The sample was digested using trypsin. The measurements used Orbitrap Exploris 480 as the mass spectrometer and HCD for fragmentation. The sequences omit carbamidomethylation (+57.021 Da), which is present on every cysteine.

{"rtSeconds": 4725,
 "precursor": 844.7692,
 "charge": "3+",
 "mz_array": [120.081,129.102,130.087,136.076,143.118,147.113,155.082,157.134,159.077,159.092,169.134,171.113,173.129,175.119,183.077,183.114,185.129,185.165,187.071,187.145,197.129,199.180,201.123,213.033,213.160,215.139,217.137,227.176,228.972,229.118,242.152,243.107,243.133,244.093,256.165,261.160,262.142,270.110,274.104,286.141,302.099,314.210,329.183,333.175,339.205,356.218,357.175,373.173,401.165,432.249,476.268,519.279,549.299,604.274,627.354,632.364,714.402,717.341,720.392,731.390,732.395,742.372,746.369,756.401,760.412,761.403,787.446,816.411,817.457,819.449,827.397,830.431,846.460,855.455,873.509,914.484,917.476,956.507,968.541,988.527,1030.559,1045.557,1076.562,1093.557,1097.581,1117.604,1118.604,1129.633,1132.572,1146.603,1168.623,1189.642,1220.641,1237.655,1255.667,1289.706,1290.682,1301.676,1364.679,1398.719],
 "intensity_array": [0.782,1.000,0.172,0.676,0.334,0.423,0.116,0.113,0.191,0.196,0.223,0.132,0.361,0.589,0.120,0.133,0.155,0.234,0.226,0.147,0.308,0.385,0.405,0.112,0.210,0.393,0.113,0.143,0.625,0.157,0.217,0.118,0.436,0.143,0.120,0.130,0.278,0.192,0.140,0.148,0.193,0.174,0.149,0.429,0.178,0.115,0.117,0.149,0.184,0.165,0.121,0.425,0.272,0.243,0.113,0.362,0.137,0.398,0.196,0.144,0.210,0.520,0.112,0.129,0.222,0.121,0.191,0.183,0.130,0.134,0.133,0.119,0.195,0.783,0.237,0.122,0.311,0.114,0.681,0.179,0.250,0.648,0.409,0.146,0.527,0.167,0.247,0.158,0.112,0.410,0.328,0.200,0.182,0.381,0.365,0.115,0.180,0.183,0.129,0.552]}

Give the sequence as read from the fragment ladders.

The precursor, m/z 844.7692 with charge state 3+, has neutral mass 2531.286 Da.

y ladder, read from the C-terminal end, beginning with water plus a proton (19.018):
y1 147.113: +128.095 = K
y2 262.142: +115.029 = D
y3 333.175: +71.033 = A
y4 432.249: +99.074 = V
y5 519.279: +87.030 = S
y6 632.364: +113.085 = L/I
y7 760.412: +128.048 = Q
y8 873.509: +113.097 = L/I
y9 988.527: +115.018 = D
y10 1045.557: +57.030 = G
y11 1146.603: +101.046 = T
y13 1364.679: +218.076 = maybe A + M(+15.99), or M + S; order not shown
From the final y ion to the full peptide (MH+): 1167.61 = a stretch that the mass alone does not identify

b ladder, starting at 1.007 for a proton, read from the N-terminus:
b2 213.160: +212.153 = maybe L/I + V; order not shown
b ion 627.354: +414.194 = a stretch that the mass alone does not identify
b ion 742.372: +115.018 = D
b ion 855.455: +113.083 = L/I
b ion 968.541: +113.086 = L/I
b ion 1097.581: +129.040 = E
b ion 1168.623: +71.042 = A
b ion 1255.667: +87.044 = S

Between the cleavages of b 1255.667 and y 1146.603, by the precursor mass: 131.03 = M

Partial sequence: [212.153][414.194]DLLEASMTGDLQLSVADK. Mass does not tell L from I, so L stands for either.

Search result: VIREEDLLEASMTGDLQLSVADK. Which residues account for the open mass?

Gap 212.153 -> VI (212.152)
Gap 414.194 -> REE (414.186)
The peptide's calculated mass is 2531.279 Da.

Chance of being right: 99%
Fragment annotation: y1-18 (129.102); y1-17 (130.087); y1 (147.113); a2 (185.165); b2 (213.160); y2 (262.142); internal TGD (274.104); internal GDL (286.141); internal QLS (329.183); y3 (333.175); internal LLE (356.218); internal DLQ (357.175); internal SVAD (373.173); y4 (432.249); b8-17^2+ (476.268); y5 (519.279); b9^2+ (549.299); b5 (627.354); y6 (632.364); b6 (742.372); y7 (760.412); y16-18^2+ (830.431); b7 (855.455); y8 (873.509); b8 (968.541); y9 (988.527); y10 (1045.557); b9 (1097.581); y11 (1146.603); b10 (1168.623); b11-18 (1237.655); b11 (1255.667); y13 (1364.679)